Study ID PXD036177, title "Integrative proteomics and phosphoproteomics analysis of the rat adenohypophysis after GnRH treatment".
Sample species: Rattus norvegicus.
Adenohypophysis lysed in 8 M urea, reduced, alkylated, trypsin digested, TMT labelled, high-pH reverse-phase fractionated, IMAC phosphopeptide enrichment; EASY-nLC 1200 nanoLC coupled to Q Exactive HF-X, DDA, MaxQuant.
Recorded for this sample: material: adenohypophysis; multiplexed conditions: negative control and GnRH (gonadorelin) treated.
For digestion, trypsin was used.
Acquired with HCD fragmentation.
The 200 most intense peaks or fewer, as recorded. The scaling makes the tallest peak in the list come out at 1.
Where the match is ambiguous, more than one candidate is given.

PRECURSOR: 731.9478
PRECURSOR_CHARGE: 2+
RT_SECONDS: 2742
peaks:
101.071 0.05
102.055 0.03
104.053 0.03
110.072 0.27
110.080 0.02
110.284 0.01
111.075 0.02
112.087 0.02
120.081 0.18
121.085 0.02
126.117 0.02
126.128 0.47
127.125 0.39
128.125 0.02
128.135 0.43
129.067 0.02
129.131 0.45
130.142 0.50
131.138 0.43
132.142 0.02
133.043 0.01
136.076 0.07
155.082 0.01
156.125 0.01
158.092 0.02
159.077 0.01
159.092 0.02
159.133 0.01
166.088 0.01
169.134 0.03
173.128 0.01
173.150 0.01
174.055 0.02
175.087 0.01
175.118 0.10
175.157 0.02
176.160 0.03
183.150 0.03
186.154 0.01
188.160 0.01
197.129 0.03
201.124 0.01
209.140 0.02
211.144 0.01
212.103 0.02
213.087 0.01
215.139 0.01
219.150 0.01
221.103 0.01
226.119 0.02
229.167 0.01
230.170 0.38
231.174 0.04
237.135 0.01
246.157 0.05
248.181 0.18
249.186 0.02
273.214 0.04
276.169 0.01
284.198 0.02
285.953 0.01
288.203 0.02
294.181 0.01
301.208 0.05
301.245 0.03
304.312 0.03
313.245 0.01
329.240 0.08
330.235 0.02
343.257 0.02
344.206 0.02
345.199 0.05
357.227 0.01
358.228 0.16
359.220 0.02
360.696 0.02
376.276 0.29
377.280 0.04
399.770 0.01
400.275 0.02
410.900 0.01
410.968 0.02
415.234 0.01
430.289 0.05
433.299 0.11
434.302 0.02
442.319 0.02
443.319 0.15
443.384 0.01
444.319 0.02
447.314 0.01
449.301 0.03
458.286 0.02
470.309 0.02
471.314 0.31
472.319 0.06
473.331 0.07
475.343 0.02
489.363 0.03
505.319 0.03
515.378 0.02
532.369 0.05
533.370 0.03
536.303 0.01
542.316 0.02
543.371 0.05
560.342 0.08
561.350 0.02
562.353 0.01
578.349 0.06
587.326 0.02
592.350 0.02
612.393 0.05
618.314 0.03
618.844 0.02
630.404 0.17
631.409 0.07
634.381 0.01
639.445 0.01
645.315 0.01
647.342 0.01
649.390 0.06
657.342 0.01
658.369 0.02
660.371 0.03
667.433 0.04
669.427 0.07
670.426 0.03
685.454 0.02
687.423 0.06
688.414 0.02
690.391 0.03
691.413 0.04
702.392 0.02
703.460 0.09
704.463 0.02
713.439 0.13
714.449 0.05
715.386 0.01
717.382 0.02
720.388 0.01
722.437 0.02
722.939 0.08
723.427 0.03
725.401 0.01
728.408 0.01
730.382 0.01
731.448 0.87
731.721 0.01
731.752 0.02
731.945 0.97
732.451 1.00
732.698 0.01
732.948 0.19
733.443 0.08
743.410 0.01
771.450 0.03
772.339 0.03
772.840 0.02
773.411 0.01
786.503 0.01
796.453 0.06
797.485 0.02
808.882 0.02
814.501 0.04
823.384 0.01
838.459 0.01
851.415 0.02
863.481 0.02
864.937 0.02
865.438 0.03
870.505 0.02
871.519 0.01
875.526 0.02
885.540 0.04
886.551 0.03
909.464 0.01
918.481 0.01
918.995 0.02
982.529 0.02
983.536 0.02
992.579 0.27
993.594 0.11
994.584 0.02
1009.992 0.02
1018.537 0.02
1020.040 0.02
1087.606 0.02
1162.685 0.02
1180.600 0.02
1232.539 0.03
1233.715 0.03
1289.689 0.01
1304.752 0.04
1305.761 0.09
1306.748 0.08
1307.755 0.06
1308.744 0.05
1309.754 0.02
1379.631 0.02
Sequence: [+229.1629]-AGIPVFAW[+15.9949]K[+229.1629]
P(correct): 90%
Formula: C66[13C]8H113N13[15N]2O15 | Calculated mass: 1461.8750 Da | Intensity explained: 58% | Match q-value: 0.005
Assigned peaks: 120.081 [immonium F], 121.085 [immonium F isotope], 126.117 [reporter], 126.128 [reporter], 127.125 [reporter], 128.125 [reporter], 128.135 [reporter], 129.131 [reporter], 130.142 [reporter], 131.138 [reporter], 132.142 [reporter isotope], 159.092 [immonium W], 230.170 [intact tag], 231.174 [intact tag isotope], 273.214 [a1], 301.208 [b1], 330.235 [a2], 358.228 [b2], 376.276 [y1], 377.280 [y1 isotope], 415.234 [int PVFA], 443.319 [a3], 444.319 [a3 isotope], 471.314 [b3], 472.319 [b3 isotope], 560.342 [y2-H2O], 561.350 [y2-H2O isotope], 562.353 [y2-H2O 2nd isotope], 578.349 [y2], 649.390 [y3], 667.433 [b5], 722.939 [parent-H2O++], 723.427 [parent-NH3++], 731.945 [parent++], 732.451 [parent++ isotope], 732.948 [parent++ 2nd isotope], 733.443 [parent++ 3rd isotope], 786.503 [a6], 796.453 [y4], 814.501 [b6], 885.540 [b7], 886.551 [b7 isotope], 992.579 [y6], 1087.606 [b8], 1162.685 [y8]